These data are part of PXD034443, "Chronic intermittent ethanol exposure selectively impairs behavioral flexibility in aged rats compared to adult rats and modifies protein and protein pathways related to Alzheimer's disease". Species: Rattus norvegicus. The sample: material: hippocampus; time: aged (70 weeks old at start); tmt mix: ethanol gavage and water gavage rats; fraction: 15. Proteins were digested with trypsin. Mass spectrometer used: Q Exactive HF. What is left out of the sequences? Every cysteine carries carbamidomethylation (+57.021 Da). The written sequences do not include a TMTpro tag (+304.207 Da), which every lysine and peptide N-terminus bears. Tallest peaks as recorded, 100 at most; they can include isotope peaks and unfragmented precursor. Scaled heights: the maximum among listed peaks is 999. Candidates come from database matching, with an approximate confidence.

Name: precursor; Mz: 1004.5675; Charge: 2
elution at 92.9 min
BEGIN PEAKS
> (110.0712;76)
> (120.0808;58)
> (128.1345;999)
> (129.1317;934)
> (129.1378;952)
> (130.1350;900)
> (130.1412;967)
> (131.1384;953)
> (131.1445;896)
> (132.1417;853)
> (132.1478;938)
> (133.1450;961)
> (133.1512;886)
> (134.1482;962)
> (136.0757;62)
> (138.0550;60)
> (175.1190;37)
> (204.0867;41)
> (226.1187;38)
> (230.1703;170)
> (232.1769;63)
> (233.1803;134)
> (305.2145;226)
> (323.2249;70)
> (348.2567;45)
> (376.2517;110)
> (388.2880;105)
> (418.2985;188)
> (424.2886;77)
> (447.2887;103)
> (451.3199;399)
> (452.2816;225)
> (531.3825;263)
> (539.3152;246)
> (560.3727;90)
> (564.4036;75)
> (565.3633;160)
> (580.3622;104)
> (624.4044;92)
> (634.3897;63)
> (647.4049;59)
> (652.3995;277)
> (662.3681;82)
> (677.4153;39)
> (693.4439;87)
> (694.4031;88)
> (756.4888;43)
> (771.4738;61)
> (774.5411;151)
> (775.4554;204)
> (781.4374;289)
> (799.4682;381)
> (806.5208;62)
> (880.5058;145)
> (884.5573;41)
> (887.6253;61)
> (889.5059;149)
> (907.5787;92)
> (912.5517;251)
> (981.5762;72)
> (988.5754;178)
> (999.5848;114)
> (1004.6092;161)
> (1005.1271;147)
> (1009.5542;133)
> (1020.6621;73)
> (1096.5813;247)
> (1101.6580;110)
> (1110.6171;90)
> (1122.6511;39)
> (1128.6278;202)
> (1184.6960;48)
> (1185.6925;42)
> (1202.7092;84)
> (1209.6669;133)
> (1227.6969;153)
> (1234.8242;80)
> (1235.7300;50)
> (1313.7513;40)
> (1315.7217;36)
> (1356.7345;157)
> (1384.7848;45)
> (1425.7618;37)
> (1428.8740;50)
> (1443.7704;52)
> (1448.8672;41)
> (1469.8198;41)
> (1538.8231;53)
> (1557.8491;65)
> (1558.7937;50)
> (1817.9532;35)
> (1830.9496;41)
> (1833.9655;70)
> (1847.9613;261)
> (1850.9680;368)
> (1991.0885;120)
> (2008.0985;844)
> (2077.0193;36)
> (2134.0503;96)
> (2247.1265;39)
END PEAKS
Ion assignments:
- 451.32: y1
- 565.36: y2
- 694.40: y3
- 781.44: y4
- 880.51: y5
- 1009.55: y6
- 1096.58: y7
- 1209.67: y8
- 1356.73: y9
- 1469.82: y10
- 452.28: b1
- 539.32: b2
- 652.40: b3
- 799.47: b4
- 912.55: b5
- 999.58: b6
- 1128.63: b7
- 1227.70: b8
- 1443.77: b10
- 634.39: b3-H2O
- 981.58: b6-H2O
- 1110.62: b7-H2O
- 1425.76: b10-H2O
- 424.29: a1
- 624.40: a3
- 771.47: a4
- 884.56: a5
- 120.08: immonium F
- 305.21: tag ion
- 128.13: reporter
- 129.13: reporter
- 129.14: reporter
- 130.14: reporter
- 130.14: reporter
- 131.14: reporter
- 131.14: reporter
- 132.14: reporter
- 132.15: reporter
- 133.15: reporter
- 133.15: reporter
- 134.15: reporter
Peptide candidates:
  FSIFLSEVSENK	high
Calculated mass: 2007.1174 Da
Precursor mass error: +1.5 ppm
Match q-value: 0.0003
Probably mixed in: AALSGANVLTLIEK, charge 2, m/z 1004.62; its peaks: b2 447.29, b3 560.37, y2 580.36, b4 647.40, y3 693.44, b7 889.51, y5 907.58, b8 988.58, y6 1020.66, b9 1101.66, b10 1202.71, b12 1428.87, y11 1448.87